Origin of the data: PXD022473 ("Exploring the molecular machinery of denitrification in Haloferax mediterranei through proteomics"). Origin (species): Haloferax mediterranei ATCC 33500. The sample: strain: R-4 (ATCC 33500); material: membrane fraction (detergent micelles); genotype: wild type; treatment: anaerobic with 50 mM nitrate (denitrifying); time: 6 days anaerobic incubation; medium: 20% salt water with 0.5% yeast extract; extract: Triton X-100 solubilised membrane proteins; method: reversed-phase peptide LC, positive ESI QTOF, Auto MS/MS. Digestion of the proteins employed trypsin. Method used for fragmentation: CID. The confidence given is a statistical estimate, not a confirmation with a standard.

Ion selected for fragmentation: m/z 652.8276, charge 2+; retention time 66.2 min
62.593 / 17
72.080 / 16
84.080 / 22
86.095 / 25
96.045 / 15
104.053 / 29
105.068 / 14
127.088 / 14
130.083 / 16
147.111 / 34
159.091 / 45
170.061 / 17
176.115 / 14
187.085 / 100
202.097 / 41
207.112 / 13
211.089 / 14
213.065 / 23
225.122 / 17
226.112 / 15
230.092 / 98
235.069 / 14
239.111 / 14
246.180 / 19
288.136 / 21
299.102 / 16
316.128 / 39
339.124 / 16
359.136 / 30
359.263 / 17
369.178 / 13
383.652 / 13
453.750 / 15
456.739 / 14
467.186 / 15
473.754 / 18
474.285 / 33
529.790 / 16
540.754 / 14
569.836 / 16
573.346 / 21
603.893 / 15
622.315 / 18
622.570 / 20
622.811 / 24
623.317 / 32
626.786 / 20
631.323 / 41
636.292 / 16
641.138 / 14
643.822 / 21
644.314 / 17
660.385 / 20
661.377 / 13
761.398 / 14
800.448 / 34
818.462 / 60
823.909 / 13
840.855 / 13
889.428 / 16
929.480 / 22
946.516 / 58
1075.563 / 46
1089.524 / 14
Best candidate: [Carbamyl]-WEQGTSVDIVK
ID confidence: 80%
Close rivals: nothing close
Neutral mass: 1303.641 Da
Peaks accounted for: 230.092 -> b1 | 818.462 -> y8 | 946.516 -> y9 | 1075.563 -> y10 | 159.091 -> imm W | 202.097 -> a1 | 147.111 -> y1 | 800.448 -> y8-H2O | 474.285 -> y4 | 359.136 -> b2 | 86.095 -> imm L/I | 84.080 -> imm K-NH3 | 929.480 -> y9-NH3 | 573.346 -> y5 | 643.822 -> precursor-H2O^2+ | 660.385 -> y6 | 246.180 -> y2 | 473.754 -> y9^2+ | 644.314 -> precursor-NH3^2+ | 359.263 -> y3 | 130.083 -> y1-NH3 | 72.080 -> imm V